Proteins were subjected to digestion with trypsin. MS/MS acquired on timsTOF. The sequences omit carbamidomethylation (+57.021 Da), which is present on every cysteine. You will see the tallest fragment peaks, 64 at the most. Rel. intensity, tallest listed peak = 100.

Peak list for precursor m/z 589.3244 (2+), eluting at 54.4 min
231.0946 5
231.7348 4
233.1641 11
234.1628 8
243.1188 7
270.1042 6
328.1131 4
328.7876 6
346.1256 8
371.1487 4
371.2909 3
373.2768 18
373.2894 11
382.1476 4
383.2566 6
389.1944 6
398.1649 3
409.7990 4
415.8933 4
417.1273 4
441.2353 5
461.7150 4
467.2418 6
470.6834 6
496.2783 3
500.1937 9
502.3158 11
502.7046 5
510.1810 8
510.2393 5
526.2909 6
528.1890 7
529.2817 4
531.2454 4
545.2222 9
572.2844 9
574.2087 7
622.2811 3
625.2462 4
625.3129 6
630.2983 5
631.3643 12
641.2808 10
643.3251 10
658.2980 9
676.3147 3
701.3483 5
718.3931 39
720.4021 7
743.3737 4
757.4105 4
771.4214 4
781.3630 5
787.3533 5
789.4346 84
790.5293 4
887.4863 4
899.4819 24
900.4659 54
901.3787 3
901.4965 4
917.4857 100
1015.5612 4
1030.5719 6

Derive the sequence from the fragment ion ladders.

A precursor at m/z 589.3244 with charge 2+ means a neutral mass of 1176.634 Da.

y fragments, read from the C-terminus, starting with one water and one proton (19.018):
y(n) 373.2768: +354.2590 = a gap of unknown composition
y(n) 502.3158: +129.0390 = E
y(n) 631.3643: +129.0485 = E
y(n) 718.3931: +87.0288 = S
y(n) 789.4346: +71.0415 = A
y(n) 917.4857: +128.0511 = Q
y(n) 1030.5719: +113.0862 = L/I
Subtracting the last y ion from MH+: 147.07 = F

From these steps alone: FLQASEE<354.2590>. Any L could be I.

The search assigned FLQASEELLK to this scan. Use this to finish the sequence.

- LLK: calculated 354.263, observed 354.2590
Calculated mass 1176.639 Da; observed 1176.634 Da.

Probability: 0.99
Ions assigned: y3 (373.2768) | y4 (502.3158) | y5 (631.3643) | y6 (718.3931) | y7 (789.4346) | y8 (917.4857) | y9 (1030.5719) | b6 (676.3147) | y7-H2O (771.4214) | y8-H2O (899.4819) | y8-NH3 (900.4659) | b5-H2O (529.2817) | b7-H2O (787.3533) | a2 (233.1641)